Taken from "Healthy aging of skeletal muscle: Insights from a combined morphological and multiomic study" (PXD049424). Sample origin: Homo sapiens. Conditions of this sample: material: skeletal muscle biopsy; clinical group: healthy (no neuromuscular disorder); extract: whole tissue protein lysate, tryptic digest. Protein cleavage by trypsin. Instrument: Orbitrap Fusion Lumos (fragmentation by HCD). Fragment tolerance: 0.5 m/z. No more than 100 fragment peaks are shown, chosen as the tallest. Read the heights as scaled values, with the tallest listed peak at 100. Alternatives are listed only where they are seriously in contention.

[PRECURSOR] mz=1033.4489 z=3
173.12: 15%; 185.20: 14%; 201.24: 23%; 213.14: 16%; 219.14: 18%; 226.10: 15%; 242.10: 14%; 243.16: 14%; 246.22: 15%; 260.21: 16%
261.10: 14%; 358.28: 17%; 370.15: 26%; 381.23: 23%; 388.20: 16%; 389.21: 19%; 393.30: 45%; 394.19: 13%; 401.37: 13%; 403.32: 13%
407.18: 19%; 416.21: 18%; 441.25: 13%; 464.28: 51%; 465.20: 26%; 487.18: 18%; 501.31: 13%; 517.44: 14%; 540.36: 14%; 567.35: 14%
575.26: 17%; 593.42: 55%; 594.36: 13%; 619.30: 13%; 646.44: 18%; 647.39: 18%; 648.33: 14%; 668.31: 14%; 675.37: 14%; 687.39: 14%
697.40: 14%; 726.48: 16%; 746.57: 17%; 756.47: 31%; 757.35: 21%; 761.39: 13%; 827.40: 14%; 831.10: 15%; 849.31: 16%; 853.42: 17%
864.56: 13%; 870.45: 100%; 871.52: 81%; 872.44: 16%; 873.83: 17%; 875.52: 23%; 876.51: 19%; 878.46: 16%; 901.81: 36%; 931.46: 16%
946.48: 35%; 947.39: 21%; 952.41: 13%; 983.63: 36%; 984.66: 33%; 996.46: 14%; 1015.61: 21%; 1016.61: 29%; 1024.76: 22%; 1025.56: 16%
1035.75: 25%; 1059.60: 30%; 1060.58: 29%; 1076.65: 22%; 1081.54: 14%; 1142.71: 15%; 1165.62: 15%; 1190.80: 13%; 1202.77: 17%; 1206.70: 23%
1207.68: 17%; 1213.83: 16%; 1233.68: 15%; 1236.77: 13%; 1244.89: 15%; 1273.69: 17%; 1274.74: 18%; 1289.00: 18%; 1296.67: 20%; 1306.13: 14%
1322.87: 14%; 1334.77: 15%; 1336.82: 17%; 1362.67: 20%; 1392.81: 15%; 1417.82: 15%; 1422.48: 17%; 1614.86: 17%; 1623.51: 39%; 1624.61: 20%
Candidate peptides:
* MKEEEVEALM(ox)AGQEDSNGC(triox)INYEAFVK [favoured, 80%]
Measured neutral mass: 3097.325 Da
Peak assignments:
243.16	b2-NH3
246.22	y2
260.21	b2
389.21	b3
393.30	y3
394.19	y3 iso1
464.28	y4
501.31	b4-NH3
593.42	y5
594.36	y5 iso1
619.30	a5
647.39	b5
756.47	y6
870.45	y7
875.52	b7
946.48	b8
947.39	b8 iso1
983.63	y8
1059.60	b9
1206.70	b10
1207.68	b10 iso1
1334.77	b12
1392.81	y12